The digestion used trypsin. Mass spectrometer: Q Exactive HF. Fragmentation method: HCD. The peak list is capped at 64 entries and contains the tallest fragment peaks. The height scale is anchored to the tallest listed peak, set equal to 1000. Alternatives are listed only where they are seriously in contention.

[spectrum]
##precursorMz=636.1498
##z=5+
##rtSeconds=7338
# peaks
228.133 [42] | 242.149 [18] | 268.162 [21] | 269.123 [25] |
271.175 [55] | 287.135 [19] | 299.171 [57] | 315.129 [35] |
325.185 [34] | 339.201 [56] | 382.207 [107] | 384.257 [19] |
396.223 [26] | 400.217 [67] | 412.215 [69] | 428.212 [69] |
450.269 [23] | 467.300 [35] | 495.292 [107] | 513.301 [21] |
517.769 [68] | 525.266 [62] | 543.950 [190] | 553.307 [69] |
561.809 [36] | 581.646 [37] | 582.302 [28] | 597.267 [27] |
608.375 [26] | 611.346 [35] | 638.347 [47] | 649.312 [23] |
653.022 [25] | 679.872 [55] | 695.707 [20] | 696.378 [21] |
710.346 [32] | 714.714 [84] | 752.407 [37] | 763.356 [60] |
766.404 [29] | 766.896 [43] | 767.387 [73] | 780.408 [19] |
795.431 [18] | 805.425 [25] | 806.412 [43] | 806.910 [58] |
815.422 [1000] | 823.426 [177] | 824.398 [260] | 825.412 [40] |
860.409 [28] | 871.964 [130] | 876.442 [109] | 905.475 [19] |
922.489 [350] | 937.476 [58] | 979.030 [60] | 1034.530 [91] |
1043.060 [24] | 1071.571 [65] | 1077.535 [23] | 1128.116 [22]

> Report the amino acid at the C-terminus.
R, that is, arginine.

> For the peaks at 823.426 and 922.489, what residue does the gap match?
The observed gap, 99.063, agrees with the residue mass of valine (V), 99.068.

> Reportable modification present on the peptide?
Yes. Mods: propionamide on C19.

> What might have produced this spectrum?
IAGDAPLQGVLGGALTIPC(pam)HVHYLRPPPSR
Conf.: high, 90%
Other possibilities: none in contention

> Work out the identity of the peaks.
815.422 is y_13(2+) | 922.489 is b_10 | 543.950 is y_13(3+) | 823.426 is b_9 | 871.964 is y_14(2+) | 495.292 is int. PLQGV | 714.714 is y_19(3+) | 553.307 is y_5 | 428.212 is b_5 | 400.217 is a_5 | 1071.571 is y_19(2+) | 525.266 is b_6 | 979.030 is y_16(2+) | 806.910 is y_13-17(2+) | 299.171 is int. LQG | 339.201 is int. PLQ | 679.872 is y_11(2+) | 638.347 is b_7 | 766.896 is y_12(2+) | 228.133 is int. LGG | 581.646 is y_14(3+) | 752.407 is y_20(3+) | 561.809 is y_9(2+) | 611.346 is y_10(2+) | 315.129 is int. AGDA | 766.404 is b_8 | 396.223 is int. PLQG | 608.375 is int. PLQGVL | 653.022 is y_16(3+) | 1043.060 is y_18(2+) | 1128.116 is y_20(2+) | 695.707 is y_18(3+) | 905.475 is b_10-17 | 242.149 is b_3 | 795.431 is a_9

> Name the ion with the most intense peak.
It is y_13(2+) at m/z 815.422: the last 13 residues (PCHVHYLRPPPSR), charge 2+.

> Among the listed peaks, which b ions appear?
b3, b5, b6, b7, b8, b9 and b10.

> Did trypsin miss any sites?
Missed sites: 0.

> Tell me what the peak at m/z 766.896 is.
The ion at m/z 766.896 is y_12(2+), corresponding to the last 12 residues (CHVHYLRPPPSR), charge 2+.